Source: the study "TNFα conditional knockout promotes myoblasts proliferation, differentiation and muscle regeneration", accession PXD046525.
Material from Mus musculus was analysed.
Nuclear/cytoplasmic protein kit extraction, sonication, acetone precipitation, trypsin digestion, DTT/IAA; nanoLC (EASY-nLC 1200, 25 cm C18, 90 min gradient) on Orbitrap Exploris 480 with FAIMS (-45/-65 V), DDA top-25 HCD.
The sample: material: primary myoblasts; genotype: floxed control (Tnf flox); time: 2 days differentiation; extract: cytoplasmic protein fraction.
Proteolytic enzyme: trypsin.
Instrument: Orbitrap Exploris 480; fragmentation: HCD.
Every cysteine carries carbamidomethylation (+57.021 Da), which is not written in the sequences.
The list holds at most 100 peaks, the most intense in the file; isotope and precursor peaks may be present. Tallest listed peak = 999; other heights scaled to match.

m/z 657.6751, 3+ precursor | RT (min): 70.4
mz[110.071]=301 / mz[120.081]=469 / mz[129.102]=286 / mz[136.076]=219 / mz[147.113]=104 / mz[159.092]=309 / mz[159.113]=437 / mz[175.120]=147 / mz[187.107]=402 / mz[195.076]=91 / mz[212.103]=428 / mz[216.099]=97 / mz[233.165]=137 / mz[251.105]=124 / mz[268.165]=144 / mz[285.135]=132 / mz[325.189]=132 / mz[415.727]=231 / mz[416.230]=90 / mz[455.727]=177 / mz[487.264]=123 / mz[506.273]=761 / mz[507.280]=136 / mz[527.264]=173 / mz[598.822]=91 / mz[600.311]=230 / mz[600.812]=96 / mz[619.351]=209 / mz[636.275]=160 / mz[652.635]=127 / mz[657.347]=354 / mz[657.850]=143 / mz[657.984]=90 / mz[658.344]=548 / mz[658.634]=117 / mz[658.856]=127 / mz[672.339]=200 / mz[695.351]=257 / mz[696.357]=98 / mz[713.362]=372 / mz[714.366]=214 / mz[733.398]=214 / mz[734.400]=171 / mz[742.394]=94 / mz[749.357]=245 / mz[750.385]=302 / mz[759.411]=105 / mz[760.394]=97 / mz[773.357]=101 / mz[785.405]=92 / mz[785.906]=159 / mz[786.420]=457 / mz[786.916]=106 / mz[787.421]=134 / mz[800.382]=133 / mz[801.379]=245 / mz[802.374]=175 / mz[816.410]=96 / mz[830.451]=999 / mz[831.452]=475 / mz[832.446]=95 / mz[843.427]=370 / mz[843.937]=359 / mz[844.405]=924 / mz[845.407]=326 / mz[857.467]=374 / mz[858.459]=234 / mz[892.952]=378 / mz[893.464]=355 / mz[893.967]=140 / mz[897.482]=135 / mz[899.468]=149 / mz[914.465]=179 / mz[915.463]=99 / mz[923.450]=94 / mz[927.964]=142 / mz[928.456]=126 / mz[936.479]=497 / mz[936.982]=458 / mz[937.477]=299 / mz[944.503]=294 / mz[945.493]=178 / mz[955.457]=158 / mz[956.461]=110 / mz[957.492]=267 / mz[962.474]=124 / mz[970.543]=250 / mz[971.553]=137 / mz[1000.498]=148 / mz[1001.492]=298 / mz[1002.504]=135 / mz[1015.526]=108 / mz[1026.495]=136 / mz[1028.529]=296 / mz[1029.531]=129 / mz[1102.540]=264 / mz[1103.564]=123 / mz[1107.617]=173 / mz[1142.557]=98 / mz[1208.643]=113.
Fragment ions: 175.120 y1 +R, 487.264 y4 +NTP, 786.420 y6 +WI, 857.467 y7 +A, 970.543 y8 +L, 1107.617 y9 +H, 1208.643 y10 +T, 742.394 y12^2+ +QF, 785.906 y13^2+ +S, 843.427 y14^2+ +D, 892.952 y15^2+ +V, 936.479 y16^2+ +S, 187.107 b2 +VS, 733.398 y12-H2O^2+, 927.964 y16-NH3^2+, 268.165 b3-H2O, 159.113 a2, 110.071 immonium H, 120.081 immonium F, 159.092 immonium W, 787.421 y6 iso1, 936.982 y16^2+ iso1, 937.477 y16^2+ iso2, 971.553 y8 iso1
Sequence: VSVDSQFTHLAWINTPR
Chance of being right: 0.99
Monoisotopic mass: 1970.0010 Da | Matched intensity: 29% | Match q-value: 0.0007 | Protein: Peroxiredoxin-2 (Prdx2, Q61171) | Taxon: Mus musculus | Observed mass: 1970.003 Da | Order taken from the database: Q6-F7, W12-I13, N14-P16